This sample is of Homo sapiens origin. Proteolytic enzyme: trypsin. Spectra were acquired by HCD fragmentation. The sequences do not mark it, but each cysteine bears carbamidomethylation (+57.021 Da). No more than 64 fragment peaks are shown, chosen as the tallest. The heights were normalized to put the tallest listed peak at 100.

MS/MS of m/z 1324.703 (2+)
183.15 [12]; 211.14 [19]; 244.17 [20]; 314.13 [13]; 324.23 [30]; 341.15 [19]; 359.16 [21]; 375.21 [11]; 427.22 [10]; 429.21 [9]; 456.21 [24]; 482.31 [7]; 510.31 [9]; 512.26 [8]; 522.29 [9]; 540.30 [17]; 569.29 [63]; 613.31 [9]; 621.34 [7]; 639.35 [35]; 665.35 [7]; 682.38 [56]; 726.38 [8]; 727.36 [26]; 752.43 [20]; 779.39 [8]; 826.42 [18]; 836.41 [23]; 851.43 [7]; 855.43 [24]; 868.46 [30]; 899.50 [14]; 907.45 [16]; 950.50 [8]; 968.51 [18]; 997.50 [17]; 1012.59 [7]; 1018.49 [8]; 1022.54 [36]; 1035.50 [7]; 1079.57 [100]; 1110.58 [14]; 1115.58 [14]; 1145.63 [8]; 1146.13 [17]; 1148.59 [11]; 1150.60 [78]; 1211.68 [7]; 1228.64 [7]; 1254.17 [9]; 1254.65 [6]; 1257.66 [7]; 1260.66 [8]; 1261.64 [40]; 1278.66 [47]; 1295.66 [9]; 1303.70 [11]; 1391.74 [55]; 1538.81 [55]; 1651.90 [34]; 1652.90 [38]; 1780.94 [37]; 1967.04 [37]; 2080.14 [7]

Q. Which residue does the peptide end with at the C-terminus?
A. Lysine, i.e. K.

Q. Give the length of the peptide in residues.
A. Peptide length = 23 residues.

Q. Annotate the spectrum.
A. 244.17: y2 +PK, 375.21: y3 +M, 613.31: y5 +TH, 727.36: y6 +N, 826.42: y7 +V, 1022.54: y9 +PV, 1079.57: y10 +G, 1150.60: y11 +A, 1278.66: y12 +Q, 1391.74: y13 +L, 1538.81: y14 +F, 1651.90: y15 +L, 1780.94: y16 +E, 1967.04: y17 +W, 1145.63: y20++ +PLL, 359.16: b3 +(+43.01)-VSE, 456.21: b4 +P, 569.29: b5 +L, 682.38: b6 +L, 868.46: b7 +W, 997.50: b8 +E, 1110.58: b9 +L, 1257.66: b10 +F, 1260.66: y12-H2O, 1261.64: y12-NH3, 341.15: b3-H2O, 183.15: internal PL-CO, 211.14: internal PL, 314.13: internal SEP, 324.23: internal PLL, 427.22: internal SEPL, 429.21: internal LWE, 510.31: internal PLLW, 639.35: internal PLLWE, 752.43: internal PLLWEL, 1146.13: y20++ isotope, 1652.90: y15 isotope

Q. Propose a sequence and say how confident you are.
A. (+43.01)-VSEPLLWELFLQAGPVVNTHMPK
Confidence: high

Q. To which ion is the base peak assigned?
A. m/z 1079.57, ion y10, the last 10 residues (GPVVNTHMPK), charge 1+.

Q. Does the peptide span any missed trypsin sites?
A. Missed sites: 0.

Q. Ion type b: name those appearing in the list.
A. b3, b4, b5, b6, b7, b8, b9 and b10.